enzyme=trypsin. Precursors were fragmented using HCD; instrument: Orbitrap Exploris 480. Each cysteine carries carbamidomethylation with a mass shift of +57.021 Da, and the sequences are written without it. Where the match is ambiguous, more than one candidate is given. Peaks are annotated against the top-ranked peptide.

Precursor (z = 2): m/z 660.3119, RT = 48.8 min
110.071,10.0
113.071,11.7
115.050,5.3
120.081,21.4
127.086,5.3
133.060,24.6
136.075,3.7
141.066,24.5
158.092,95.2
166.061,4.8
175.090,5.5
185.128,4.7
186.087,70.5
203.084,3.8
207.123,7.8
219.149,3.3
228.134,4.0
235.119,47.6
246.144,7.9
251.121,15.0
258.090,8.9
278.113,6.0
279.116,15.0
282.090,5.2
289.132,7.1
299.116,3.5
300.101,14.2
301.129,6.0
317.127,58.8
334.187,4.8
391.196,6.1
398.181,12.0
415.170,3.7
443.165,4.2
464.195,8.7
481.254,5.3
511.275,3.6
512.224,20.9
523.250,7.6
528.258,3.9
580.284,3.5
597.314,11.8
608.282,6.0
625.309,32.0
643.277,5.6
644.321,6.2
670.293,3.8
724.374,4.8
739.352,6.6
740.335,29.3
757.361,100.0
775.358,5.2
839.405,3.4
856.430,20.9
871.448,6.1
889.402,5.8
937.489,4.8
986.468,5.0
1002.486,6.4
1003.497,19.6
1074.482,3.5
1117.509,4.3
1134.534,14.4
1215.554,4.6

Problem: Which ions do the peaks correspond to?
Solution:
y1 133.060
y2 246.144
y4 523.250
y6 757.361
y7 856.430
y8 1003.497
y9 1134.534
b2 186.087
b3 317.127
b4 464.195
b9 1074.482
y1-H2O 115.050
y2-H2O 228.134
y5-NH3 643.277
y6-NH3 740.335
y7-NH3 839.405
y8-NH3 986.468
y9-NH3 1117.509
b3-H2O 299.116
b3-NH3 300.101
a2 158.092
a3 289.132
internal AM-CO 175.090
internal AM 203.084
internal PH-CO 207.123
internal PH 235.119
internal MF-CO 251.121
internal YN 278.113
internal MF 279.116
internal HY 301.129
internal VPH 334.187
internal YNL 391.196
internal PHY 398.181
internal HYN 415.170
internal FVPH 481.254
internal PHYN 512.224
internal HYNL 528.258
internal PHYNL 625.309
imm. H 110.071
imm. F 120.081
imm. Y 136.075

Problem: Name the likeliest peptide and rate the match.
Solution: NAMFVPHYNLN
Assignment confidence: secure
Alternative assignments: n/a